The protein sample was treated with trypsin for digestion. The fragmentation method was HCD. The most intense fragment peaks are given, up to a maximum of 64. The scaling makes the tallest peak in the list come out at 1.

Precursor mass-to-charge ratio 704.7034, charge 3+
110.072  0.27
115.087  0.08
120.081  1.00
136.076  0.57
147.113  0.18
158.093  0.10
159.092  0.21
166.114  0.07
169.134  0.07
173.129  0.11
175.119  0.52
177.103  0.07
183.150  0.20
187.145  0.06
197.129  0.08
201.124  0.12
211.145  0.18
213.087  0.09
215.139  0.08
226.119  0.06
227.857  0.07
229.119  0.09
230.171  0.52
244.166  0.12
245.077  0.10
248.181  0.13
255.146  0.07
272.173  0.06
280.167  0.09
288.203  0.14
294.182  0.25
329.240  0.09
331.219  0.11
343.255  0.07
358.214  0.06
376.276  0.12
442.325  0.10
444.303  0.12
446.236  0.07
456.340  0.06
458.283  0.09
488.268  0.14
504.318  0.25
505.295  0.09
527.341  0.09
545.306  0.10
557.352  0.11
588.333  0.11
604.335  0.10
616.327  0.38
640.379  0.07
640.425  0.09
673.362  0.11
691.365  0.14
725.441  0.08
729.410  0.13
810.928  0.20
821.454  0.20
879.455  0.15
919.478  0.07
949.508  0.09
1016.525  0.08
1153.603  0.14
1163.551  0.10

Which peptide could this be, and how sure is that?
[TMT6plex]-SNGQLTEGFQYIQELR (99%)

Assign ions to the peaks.
  120.081 imm. F
  136.076 imm. Y
  158.093 y1-NH3
  175.119 y1
  230.171 tag ion
  288.203 y2
  488.268 b3
  545.306 y4
  588.333 a4
  616.327 b4
  640.379 y5-H2O
  729.410 b5
  821.454 y6
  949.508 y7
  1016.525 b8
  1153.603 y9

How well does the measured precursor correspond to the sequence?
A theoretical m/z of 704.7023 puts the error at +1.6 ppm.

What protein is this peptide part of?
Alpha-aminoadipic semialdehyde synthase, mitochondrial (BEST:CK02318, Q6NP53), residues 486 to 501; number of other genes with the same peptide: 1.

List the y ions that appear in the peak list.
y1, y2, y4, y6, y7 and y9.